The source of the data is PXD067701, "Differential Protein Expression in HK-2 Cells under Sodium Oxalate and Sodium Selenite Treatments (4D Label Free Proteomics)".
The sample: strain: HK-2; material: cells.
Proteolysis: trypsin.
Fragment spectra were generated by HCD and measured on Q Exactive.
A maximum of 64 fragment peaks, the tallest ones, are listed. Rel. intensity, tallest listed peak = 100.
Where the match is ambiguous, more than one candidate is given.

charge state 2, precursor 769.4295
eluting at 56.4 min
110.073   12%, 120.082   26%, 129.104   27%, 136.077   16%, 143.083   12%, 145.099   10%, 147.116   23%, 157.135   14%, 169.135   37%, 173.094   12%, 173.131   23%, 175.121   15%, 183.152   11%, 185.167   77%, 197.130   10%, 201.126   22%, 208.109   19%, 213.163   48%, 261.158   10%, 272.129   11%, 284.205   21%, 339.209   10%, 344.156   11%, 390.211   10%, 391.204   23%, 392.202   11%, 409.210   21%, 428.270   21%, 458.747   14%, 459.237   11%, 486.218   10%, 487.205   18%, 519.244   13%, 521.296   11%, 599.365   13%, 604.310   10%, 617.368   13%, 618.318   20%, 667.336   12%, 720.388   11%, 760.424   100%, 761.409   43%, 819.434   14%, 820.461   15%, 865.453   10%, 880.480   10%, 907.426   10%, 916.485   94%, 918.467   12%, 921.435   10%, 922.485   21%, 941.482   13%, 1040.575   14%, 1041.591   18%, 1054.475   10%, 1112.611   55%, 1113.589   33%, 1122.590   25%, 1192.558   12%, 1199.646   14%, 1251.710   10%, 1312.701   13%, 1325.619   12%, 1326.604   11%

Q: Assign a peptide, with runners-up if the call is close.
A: QPLSPVPSDIEISR, probability 0.99

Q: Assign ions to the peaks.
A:
- y1 +R, 175.121
- y5, 617.368
- y7 +SD, 819.434
- y8 +P, 916.485
- y8++, 458.747
- y10 +PV, 1112.611
- y11 +S, 1199.646
- b3 +QPL, 339.209
- y5-H2O, 599.365
- b2-H2O, 208.109
- b4-NH3, 409.210
- precursor-H2O++, 760.424

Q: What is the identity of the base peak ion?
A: m/z 760.424 is precursor-H2O++: the whole peptide after loss of water.

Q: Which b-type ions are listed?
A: b3.

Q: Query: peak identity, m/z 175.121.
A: The ion observed at m/z 175.121 is y1. It represents the last residue (R), charge 1+.